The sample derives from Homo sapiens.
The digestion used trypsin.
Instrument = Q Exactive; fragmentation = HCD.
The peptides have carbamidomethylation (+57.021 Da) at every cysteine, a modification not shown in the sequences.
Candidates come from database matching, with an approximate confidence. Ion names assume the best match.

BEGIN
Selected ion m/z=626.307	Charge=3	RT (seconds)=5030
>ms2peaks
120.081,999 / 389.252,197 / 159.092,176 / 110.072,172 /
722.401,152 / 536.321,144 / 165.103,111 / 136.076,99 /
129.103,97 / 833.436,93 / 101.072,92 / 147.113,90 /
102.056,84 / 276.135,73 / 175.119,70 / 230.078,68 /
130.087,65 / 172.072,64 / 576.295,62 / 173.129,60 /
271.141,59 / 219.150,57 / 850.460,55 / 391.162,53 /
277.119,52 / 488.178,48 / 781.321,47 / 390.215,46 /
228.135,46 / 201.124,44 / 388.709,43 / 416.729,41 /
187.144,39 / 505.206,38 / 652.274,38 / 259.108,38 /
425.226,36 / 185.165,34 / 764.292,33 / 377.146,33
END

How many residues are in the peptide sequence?
13 residues.

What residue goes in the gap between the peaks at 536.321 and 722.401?
Gap 186.080: tryptophan (W), residue mass 186.079.

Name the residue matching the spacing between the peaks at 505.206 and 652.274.
The step is 147.068; phenylalanine (F) has residue mass 147.068 and matches it.

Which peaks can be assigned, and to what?
y1 +K (147.113) | y2 +K[+114.0429] (389.252) | y3 +F (536.321) | y4 +W (722.401) | y5 +Q (850.460) | b2 +FQ (276.135) | b3 +D (391.162) | b4 +N (505.206) | b5 +F (652.274) | b6 +E (781.321) | y1-H2O (129.103) | y1-NH3 (130.087) | y5-NH3 (833.436) | b2-NH3 (259.108) | b4-NH3 (488.178) | b6-NH3 (764.292) | internal VQ (228.135) | internal DN (230.078) | internal FE (277.119) | internal DNF (377.146) | internal FK[+114.0429] (390.215) | internal WFK[+114.0429] (576.295) | Q immonium (101.072) | E immonium (102.056) | F immonium (120.081) | W immonium (159.092)

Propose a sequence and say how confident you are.
FQDNFEFVQWFK[+114.0429]K
Match probability: 99%

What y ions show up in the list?
y1, y2, y3, y4 and y5.

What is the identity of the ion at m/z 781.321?
m/z 781.321 corresponds to b6, i.e. the first 6 residues (FQDNFE), charge 1+.

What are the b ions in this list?
b2, b3, b4, b5 and b6.

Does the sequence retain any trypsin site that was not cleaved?
None.